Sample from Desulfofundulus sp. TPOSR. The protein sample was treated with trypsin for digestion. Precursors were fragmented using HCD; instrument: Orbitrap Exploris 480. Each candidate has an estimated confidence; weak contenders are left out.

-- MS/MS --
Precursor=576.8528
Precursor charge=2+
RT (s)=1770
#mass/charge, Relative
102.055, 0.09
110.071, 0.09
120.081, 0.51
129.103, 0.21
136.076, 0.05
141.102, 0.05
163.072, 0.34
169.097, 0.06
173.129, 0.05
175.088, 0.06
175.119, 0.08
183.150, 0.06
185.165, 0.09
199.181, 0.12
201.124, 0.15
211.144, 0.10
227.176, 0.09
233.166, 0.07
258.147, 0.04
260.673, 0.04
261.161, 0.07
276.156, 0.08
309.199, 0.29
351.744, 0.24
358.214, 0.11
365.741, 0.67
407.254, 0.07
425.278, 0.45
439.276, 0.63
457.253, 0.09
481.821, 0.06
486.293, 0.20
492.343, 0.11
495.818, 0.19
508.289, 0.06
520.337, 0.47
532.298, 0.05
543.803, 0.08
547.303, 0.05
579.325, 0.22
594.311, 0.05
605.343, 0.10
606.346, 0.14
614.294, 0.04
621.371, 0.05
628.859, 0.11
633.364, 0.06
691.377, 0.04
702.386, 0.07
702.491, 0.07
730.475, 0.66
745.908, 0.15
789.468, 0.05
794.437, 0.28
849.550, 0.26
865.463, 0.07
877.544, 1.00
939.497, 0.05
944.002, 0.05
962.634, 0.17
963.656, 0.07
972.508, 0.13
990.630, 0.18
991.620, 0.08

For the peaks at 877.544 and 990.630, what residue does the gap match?
The match is leucine or isoleucine (L/I): gap 113.086, residue mass 113.084.

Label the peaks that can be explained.
imm(H) = 110.07; imm(F) = 120.08; y2 = 163.07; internal-LS-28 = 173.13; internal-LP-28 = 183.15; internal-LS = 201.12; internal-LP = 211.14; internal-LF-28 = 233.17; y3-18 = 258.15; internal-LF = 261.16; y3 = 276.16; b5^2 = 309.20; internal-PLF = 358.21; b6^2 = 365.74; b3 = 407.25; b7^2 = 439.28; a4 = 492.34; b8^2 = 495.82; b4 = 520.34; y6 = 633.36; b6 = 730.48; a7 = 849.55; b7 = 877.54; a8 = 962.63; b8 = 990.63

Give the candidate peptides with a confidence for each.
IRHLPLFLSG 99%

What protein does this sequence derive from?
Iron-sulfur cluster-binding protein (SAMN02745219_00336, A0A1M6B7J8, Desulfofundulus thermosubterraneus), residues 432 to 441.

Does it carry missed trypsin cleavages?
The chain stayed uncut after R2, which makes 1.

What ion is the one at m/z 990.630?
That's b8 at m/z 990.630, in other words the first 8 residues (IRHLPLFL), charge 1+.